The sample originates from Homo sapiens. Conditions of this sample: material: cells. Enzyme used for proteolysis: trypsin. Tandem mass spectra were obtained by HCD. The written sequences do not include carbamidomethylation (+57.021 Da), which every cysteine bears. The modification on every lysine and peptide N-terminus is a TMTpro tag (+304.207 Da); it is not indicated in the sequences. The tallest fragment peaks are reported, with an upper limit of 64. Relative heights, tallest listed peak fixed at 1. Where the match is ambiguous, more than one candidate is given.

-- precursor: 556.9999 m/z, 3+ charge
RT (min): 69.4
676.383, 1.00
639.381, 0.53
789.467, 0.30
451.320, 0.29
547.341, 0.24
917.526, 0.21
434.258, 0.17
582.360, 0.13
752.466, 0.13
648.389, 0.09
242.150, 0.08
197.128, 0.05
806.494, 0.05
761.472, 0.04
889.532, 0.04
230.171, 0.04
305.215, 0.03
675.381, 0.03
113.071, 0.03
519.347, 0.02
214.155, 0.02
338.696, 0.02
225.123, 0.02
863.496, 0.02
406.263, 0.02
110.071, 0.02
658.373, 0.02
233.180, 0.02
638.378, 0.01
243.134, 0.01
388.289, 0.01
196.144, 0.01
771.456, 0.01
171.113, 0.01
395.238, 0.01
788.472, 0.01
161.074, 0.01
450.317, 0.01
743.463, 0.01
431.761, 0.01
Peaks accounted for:
- 171.113: int IG
- 214.155: int LQ-CO
- 225.123: int LE-H2O
- 242.150: int LQ
- 243.134: int LE
- 305.215: intact tag
- 406.263: a(1)
- 434.258: b(1)
- 451.320: y(1)
- 519.347: a(2)
- 547.341: b(2)
- 582.360: y(2)
- 639.381: y(3)
- 648.389: a(3)
- 658.373: b(3)-H2O
- 676.383: b(3)
- 752.466: y(4)
- 761.472: a(4)
- 771.456: b(4)-H2O
- 789.467: b(4)
- 863.496: y(5)-NH3
- 889.532: a(5)
- 917.526: b(5)
Interpretation: ELELQIGMK 0.99
Mods: only the fixed ones
Precursor error: +0.1 ppm
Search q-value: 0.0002
Protein match: RUN and FYVE domain-containing protein 1 (RUFY1, Q96T51)
Residues: 420-428
Residues whose order the peaks leave open: none